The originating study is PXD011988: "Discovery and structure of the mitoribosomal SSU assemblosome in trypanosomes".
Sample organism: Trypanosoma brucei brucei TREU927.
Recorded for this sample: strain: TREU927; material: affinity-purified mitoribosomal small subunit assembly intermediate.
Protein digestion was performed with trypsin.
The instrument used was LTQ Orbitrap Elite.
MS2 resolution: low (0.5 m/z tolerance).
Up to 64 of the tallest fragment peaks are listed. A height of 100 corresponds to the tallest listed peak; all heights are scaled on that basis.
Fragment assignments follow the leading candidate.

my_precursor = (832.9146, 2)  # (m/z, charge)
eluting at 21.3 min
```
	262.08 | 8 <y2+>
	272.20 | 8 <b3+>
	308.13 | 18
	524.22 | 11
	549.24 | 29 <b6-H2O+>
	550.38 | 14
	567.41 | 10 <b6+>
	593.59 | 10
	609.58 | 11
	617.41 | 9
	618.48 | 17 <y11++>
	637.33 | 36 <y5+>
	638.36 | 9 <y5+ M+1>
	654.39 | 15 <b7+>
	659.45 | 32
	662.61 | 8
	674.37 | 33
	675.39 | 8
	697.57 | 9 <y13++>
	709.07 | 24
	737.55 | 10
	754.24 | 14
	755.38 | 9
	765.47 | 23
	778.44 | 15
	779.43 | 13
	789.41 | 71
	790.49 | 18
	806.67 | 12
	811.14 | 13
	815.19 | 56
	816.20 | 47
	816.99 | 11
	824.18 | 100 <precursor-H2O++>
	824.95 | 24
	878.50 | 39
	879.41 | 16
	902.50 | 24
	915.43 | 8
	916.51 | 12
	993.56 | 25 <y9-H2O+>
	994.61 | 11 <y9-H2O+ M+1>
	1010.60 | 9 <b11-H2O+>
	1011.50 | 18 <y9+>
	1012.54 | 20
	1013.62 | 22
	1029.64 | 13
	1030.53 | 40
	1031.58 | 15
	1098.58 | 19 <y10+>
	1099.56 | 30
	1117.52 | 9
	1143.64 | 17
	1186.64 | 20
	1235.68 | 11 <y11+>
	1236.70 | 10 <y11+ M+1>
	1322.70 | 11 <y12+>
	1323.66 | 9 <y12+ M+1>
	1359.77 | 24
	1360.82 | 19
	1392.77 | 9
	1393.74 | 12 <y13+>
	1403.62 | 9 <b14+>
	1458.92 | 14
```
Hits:
  GTLASHSTSSVFLDDK - 90%
Share of listed intensity explained: 31%; Bonds covered: 7 of 15; Source protein: Uncharacterized protein (Tb03.25B21.124, Q57XJ6); Order taken from the database: G1-L3, T8-V11, F12-D14, D15-K16